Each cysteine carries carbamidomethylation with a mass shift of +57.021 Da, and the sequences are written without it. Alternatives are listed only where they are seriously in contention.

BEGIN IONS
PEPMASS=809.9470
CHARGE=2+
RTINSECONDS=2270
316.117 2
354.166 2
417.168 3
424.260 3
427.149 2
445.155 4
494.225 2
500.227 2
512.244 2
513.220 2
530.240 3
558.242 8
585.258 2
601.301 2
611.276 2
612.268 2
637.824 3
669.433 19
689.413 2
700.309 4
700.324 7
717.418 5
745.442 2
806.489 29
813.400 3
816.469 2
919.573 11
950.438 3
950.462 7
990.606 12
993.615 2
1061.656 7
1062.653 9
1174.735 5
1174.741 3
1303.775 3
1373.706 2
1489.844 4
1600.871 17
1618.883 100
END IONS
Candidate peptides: {"EGEELAAIHPNIVVK": "almost certain"}
Chemical formula: C72H119N19O23
Error: +4.2 ppm
Explained intensity: 76%
Bond coverage: 10 of 14
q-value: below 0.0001
Species: Chryseobacterium nematophagum
Annotated peaks: 316.117 = b3, 424.260 = internal-PNIV, 427.149 = b4-H2O, 445.155 = b4, 558.242 = b5, 611.276 = b6-H2O, 637.824 = b12(2+), 669.433 = y6, 700.309 = b7, 806.489 = y7, 813.400 = b8, 919.573 = y8, 950.462 = b9, 990.606 = y9, 1061.656 = y10, 1174.735 = y11, 1303.775 = y12, 1373.706 = b13, 1489.844 = y14, 1618.883 = p

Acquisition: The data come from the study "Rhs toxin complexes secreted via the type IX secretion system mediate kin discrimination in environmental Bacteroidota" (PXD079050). The sample was prepared from Chryseobacterium nematophagum. Sample conditions: material: culture supernatant (secreted proteins); time: overnight culture; extract: TCA precipitation. The sample was digested using trypsin. Note that the instrument was timsTOF HT.